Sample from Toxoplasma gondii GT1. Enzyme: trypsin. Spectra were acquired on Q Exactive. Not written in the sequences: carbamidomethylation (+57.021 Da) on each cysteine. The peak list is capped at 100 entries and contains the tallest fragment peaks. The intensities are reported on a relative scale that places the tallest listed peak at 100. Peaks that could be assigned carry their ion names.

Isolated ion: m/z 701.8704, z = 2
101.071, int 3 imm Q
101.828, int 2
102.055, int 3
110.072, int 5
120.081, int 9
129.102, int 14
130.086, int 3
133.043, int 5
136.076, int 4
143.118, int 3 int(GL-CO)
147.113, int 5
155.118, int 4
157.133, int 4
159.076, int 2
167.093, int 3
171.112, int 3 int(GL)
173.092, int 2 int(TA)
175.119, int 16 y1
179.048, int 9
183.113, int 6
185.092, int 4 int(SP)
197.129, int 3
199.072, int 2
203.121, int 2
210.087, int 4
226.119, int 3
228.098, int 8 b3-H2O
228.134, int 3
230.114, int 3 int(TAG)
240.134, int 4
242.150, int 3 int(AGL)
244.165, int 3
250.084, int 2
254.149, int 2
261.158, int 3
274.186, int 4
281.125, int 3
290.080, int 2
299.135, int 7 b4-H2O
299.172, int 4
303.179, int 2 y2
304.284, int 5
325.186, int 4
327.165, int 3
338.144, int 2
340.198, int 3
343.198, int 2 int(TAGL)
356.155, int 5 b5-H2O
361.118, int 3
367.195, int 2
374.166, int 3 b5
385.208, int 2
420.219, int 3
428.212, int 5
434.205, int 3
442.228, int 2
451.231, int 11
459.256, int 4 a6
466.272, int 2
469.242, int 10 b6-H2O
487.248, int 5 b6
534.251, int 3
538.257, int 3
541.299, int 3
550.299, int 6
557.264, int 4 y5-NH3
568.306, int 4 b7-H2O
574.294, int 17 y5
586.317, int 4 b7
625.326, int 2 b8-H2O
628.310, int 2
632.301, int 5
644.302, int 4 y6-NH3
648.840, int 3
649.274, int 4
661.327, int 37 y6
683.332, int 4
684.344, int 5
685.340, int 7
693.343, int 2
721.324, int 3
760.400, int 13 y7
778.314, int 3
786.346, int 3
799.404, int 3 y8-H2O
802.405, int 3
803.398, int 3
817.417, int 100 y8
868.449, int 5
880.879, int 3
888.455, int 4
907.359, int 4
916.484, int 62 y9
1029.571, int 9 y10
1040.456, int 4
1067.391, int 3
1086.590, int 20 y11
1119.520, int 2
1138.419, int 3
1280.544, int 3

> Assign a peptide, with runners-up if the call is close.
GSTAGLVGVSPSSQR
Certainty: 0.99
Alternative assignments: none